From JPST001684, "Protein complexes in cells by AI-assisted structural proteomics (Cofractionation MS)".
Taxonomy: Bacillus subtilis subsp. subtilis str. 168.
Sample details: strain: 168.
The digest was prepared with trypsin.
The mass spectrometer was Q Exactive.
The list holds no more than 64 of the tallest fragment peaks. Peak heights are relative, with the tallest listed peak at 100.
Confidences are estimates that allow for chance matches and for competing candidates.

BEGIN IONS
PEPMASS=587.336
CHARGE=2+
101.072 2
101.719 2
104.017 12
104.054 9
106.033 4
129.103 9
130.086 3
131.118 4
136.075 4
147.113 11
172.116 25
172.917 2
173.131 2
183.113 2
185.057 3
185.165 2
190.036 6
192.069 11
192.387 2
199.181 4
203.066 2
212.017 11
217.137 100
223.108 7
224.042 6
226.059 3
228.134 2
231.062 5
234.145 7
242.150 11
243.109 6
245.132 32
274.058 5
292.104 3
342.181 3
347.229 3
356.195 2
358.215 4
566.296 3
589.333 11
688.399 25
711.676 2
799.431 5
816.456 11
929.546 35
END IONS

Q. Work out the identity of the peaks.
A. 147.113 y1 +K, 234.145 y2 +S, 347.229 y3 +L, 589.333 y5 +NQ, 688.399 y6 +V, 816.456 y7 +Q, 929.546 y8 +L, 245.132 b2 +MI, 358.215 b3 +L, 129.103 y1-H2O, 130.086 y1-NH3, 799.431 y7-NH3, 217.137 a2, 228.134 int QV, 242.150 int LQ, 243.109 int NQ, 356.195 int NQL, 101.072 Imm-Q, 104.054 Imm-M

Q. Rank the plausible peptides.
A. MILQVNQLSK, probability 0.99